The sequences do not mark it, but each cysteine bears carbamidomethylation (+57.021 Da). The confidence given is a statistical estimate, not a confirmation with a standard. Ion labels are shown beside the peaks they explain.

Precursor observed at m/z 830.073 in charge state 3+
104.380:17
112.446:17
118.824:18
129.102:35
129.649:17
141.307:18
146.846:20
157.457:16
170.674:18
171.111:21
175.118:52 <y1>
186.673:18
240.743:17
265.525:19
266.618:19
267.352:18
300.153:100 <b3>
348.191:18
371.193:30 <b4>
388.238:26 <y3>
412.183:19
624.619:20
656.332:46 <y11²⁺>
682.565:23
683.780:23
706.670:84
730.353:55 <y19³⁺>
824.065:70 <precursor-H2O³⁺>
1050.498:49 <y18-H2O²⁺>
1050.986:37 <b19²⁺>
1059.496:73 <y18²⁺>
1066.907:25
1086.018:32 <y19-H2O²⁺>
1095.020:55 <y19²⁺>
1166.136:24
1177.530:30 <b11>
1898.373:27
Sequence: DAIAPNHDTLEPEKPDLEN(deam)GRR
Confidence: low
Neutral mass: 2487.197 Da

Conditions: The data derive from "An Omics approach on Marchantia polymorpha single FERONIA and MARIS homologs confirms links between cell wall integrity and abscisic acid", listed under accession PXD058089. This one is from Marchantia polymorpha. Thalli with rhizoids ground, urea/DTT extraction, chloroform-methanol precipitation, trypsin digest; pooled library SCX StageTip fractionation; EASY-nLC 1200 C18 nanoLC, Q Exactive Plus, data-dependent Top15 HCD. Sample details: run type: fraction series; material: thallus with rhizoids; pooled conditions: Tak-1, Tak-2, Mpfer-1, Mpmri-1; extract: strong cation exchange fractionation; fraction: SCX fraction 7. Peptides were generated by digestion with trypsin. The peptide ions were fragmented by HCD; the mass spectrometer was Q Exactive Plus.